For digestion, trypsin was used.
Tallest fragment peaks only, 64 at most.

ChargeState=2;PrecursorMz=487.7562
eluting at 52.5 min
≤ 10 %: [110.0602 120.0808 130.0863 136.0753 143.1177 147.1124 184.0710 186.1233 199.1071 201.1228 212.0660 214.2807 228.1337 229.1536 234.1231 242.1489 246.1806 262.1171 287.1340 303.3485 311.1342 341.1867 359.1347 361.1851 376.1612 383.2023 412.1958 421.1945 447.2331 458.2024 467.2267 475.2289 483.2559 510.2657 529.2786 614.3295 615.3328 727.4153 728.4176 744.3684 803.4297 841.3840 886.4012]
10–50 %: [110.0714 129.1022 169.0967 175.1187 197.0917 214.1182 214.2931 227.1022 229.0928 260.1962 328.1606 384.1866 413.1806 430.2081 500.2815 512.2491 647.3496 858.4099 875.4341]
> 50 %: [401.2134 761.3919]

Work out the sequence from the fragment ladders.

The 2+ precursor at m/z 487.7562 corresponds to a neutral mass of 973.498 Da.

Take water plus a proton (19.018) as the start and read the y series from the C-terminus:
y1 175.1187: +156.1009 = R
y3 401.2134: +226.0947 = tentatively E + P, order unknown
y4 500.2815: +99.0681 = V
y5 647.3496: +147.0681 = F
y6 761.3919: +114.0423 = N
y7 875.4341: +114.0422 = N
Beyond the last y ion, up to the whole peptide (MH+): 99.07 = V

Reading from the N-terminal end, the b series starts at a proton (1.007):
b2 214.1182: +213.1109 = tentatively G + R, or N + V, order unknown
b3 328.1606: +114.0424 = N
b4 475.2289: +147.0683 = F

What the steps support is VNNFV[gap 226.0947]R; they leave the rest open.

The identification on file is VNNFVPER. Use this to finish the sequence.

PE weighs 226.095, for the gap of 226.0947.
The whole peptide comes to 973.498 Da, against 973.498 measured.

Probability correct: 99%
Labelled peaks:
175.12: y1
401.21: y3
500.28: y4
647.35: y5
761.39: y6
875.43: y7
214.12: b2
328.16: b3
475.23: b4
287.13: y2-NH3
383.20: y3-H2O
384.19: y3-NH3
483.26: y4-NH3
744.37: y6-NH3
858.41: y7-NH3
197.09: b2-NH3
311.13: b3-NH3
458.20: b4-NH3
186.12: a2
447.23: a4
199.11: internal-PE-CO
227.10: internal-PE
229.09: internal-NN
234.12: internal-NF-CO
262.12: internal-NF
361.19: internal-NFV
376.16: internal-NNF
120.08: immonium F